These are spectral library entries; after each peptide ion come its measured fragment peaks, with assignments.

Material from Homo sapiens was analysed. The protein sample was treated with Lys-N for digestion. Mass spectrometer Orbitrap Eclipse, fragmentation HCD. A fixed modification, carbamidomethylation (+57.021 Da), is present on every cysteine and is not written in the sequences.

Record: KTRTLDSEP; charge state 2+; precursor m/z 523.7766
(129.102,14)
(187.145,1)
(189.087,1) "SE-28 internal"
(199.069,2) "SE-18 internal"
(217.082,5) "SE internal"
(227.102,15) "y2-18"
(229.022,7)
(296.124,2)
(313.193,2)
(349.203,2) "b6-18^2"
(349.697,4) "b6-17^2"
(358.206,8) "b6^2"
(379.211,2)
(384.206,2)
(386.252,1) "b3"
(387.724,1)
(392.720,5) "b7-18^2"
(401.723,7) "b7^2"
(434.729,3)
(443.241,5)
(443.740,6)
(444.233,3)
(448.236,3)
(448.730,3)
(452.247,20)
(457.239,14) "b8-18^2"
(457.735,8) "b8-17^2"
(466.244,25) "b8^2"
(486.266,2) "RTLD internal"
(503.639,2)
(514.767,8) "precursor-18^2"
(572.389,2) "a5"
(587.316,3)
(600.382,5) "b5"
(642.358,1)
(643.421,2)
(660.875,2)
(674.349,2)
(697.397,3) "b6-18"
(698.383,7) "b6-17"
(702.342,3)
(715.406,31) "b6"
(756.434,1)
(757.403,2)
(767.398,3)
(774.443,3) "a7"
(775.419,1)
(784.424,12) "b7-18"
(785.414,9) "b7-17"
(802.438,17) "b7"
(803.399,8)
(817.413,2)
(885.479,2)
(886.461,5)
(896.444,2)
(900.456,2)
(901.470,2)
(902.456,2)
(903.485,37) "a8"
(913.469,8) "b8-18"
(914.459,9) "b8-17"
(918.458,6) "y8"
(931.298,2)
(931.481,100) "b8"
Probability: 99%

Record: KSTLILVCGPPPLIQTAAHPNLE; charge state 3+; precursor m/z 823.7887
(120.080,21)
(129.102,50)
(133.043,14) "immonium C(cam)"
(133.284,13)
(204.097,13)
(209.880,12)
(212.103,17) "PN internal"
(216.096,16)
(229.012,29)
(229.041,47)
(311.250,11)
(449.221,14)
(472.239,53) "y4"
(527.297,14)
(535.310,15) "b10^2"
(543.348,30) "b5"
(591.284,14) "y5-18"
(593.707,17)
(622.322,17)
(632.867,12)
(641.988,12)
(650.724,22)
(656.431,31) "b6"
(680.333,13) "y6"
(700.876,24) "y13^2"
(701.386,36)
(707.263,16)
(749.404,25) "y14^2"
(755.504,25) "b7"
(805.910,16)
(832.461,22)
(852.423,42) "y8"
(926.481,17)
(926.714,32)
(926.959,20)
(929.514,19)
(954.242,16)
(954.477,25)
(956.532,22)
(958.481,24)
(958.722,22)
(959.227,31)
(963.461,38) "y9-17"
(972.553,100) "b9"
(980.473,56) "y9"
(1053.565,24)
(1069.602,14) "b10"
(1093.560,41) "y10"
(1303.701,61) "y12"
(1347.021,16)
(1376.799,20) "b13"
(1397.827,14)
(1400.752,46) "y13"
Probability: 99%

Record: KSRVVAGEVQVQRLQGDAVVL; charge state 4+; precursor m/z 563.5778
(120.081,11)
(129.102,40)
(132.101,38) "y1"
(134.396,6)
(136.075,12)
(156.077,5)
(160.068,5)
(227.101,7)
(229.014,12)
(229.044,16)
(231.171,23) "y2"
(335.105,6)
(404.230,7)
(414.242,11) "b8^2"
(449.777,8)
(463.773,19) "b9^2"
(464.268,8)
(519.287,8) "b10-17^2"
(525.594,6)
(527.800,27) "b10^2"
(541.345,14)
(558.296,8)
(560.327,10) "b15^3"
(612.669,10)
(617.677,27) "b17^3"
(641.366,9) "b12^2"
(698.359,12)
(719.420,8) "b13^2"
(769.393,8)
(797.423,12)
(827.475,14) "b8"
(839.989,10) "b15^2"
(840.469,9)
(868.478,9)
(926.012,84) "b17^2"
(940.508,7)
(947.512,11)
(948.045,9)
(954.031,8)
(961.531,100) "b18^2"
(973.510,7)
(997.073,13)
(997.563,18)
(1011.063,24) "b19^2"
(1266.843,6)
(1681.296,6)
(1724.461,7)
(2083.407,7)
Probability: 99%